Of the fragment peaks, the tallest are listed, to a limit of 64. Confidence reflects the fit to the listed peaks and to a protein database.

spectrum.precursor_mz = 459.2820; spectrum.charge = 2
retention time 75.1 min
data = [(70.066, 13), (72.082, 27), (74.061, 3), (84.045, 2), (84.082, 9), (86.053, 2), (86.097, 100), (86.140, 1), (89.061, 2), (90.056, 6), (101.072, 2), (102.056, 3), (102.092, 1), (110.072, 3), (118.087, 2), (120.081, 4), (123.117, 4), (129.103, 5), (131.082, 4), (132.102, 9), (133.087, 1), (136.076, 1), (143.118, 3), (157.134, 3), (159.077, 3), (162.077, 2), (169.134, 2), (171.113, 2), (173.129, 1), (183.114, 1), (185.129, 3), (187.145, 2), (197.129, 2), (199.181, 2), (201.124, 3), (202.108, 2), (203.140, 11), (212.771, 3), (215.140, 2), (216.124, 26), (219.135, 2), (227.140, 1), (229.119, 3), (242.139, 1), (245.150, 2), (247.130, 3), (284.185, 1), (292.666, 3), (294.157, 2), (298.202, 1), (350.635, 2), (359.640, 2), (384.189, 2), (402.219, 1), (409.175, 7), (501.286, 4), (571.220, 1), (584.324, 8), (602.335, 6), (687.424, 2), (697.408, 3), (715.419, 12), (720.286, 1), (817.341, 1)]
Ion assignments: 72.082 imm. V | 74.061 imm. T | 84.082 imm. K-NH3 | 86.097 imm. L/I | 90.056 y1 | 143.118 int. AV-CO | 171.113 int. AV | 173.129 int. VT-CO | 183.114 int. VT-H2O | 185.129 y2-H2O | 187.145 int. TL-CO | 197.129 int. TL-H2O | 201.124 int. VT | 203.140 y2 | 215.140 int. TL | 242.139 b5-H2O^2 | 292.666 b6-H2O^2 | 402.219 b4 | 501.286 b5 | 584.324 b6-H2O | 602.335 b6 | 687.424 a7 | 697.408 b7-H2O | 715.419 b7
First choice: KMAAVTLLA
Assignment confidence: 99%
Mods: none
Theoretical neutral mass: 916.5416 Da
Backbone bonds with an ion: 5 of 8
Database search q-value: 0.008
Protein's organism: Homo sapiens
Neutral mass: 916.549 Da
Order not shown by the fragments: K1-A4

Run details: The sample analysed here came from Homo sapiens. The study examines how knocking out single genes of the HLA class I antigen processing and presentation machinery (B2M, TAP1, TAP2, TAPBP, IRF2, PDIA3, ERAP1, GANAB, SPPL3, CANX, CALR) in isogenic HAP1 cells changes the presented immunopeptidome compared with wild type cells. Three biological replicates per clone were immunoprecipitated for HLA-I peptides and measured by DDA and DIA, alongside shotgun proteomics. Sample details: strain: HAP1; material: cultured cells; extract: HLA class I immunopeptides (W6/32 immunoprecipitation). Protease digestion: not performed. The spectra come from Q Exactive HF, and fragmentation was by HCD.